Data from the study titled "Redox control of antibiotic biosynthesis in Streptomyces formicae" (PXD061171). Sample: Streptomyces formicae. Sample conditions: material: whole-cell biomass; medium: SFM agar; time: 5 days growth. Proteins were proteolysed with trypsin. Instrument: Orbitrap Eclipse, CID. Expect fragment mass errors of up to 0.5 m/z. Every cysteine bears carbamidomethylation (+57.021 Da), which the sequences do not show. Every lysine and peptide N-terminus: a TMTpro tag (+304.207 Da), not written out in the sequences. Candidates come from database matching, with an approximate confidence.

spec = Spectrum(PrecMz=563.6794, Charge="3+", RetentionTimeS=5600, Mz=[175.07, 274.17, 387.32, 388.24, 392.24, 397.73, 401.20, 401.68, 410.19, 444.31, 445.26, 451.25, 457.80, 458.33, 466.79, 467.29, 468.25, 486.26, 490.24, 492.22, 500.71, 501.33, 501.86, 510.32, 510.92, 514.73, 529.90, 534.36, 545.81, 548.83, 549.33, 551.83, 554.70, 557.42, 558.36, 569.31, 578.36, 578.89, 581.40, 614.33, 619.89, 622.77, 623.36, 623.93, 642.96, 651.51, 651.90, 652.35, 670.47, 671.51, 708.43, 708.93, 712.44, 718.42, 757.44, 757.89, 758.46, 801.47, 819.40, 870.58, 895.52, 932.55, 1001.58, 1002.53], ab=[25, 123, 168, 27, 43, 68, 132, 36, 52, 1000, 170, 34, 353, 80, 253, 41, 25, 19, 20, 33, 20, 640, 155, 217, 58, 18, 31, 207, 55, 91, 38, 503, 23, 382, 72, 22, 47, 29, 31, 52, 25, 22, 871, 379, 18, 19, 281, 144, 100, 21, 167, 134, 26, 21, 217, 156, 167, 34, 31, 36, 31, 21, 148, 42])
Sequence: SAAPSTLSLLGLVR
Confidence: 0.99
Other possibilities: none
Formula: C69[13C]7H134N18[15N]2O22 | Calculated monoisotopic mass: 1688.0157 Da | Intensity explained: 67% | Backbone bonds with an ion: 12 of 13 | Taxon: Streptomyces formicae | Observed mass: 1688.016 Da | Residues whose order the peaks leave open: none
Fragment assignments: 444.31 = y4, 623.36 = b10^2+, 501.33 = b8-H2O^2+, 557.42 = y5, 457.80 = b7-H2O^2+, 651.90 = b11^2+, 466.79 = b7^2+, 510.32 = b8^2+, 757.44 = y7, 534.36 = b3, 387.32 = y3, 708.43 = b12^2+, 757.89 = b13^2+, 1001.58 = b8-H2O, 274.17 = y2, 670.47 = y6, 558.36 = y5 isotope, 578.36 = y11^2+, 392.24 = b1, 1002.53 = b8-H2O isotope, 870.58 = y8, 801.47 = b6-H2O, 819.40 = b6, 529.90 = y10^2+, 388.24 = y3 isotope, 175.07 = y1, 671.51 = y6 isotope, 718.42 = b5, 932.55 = b7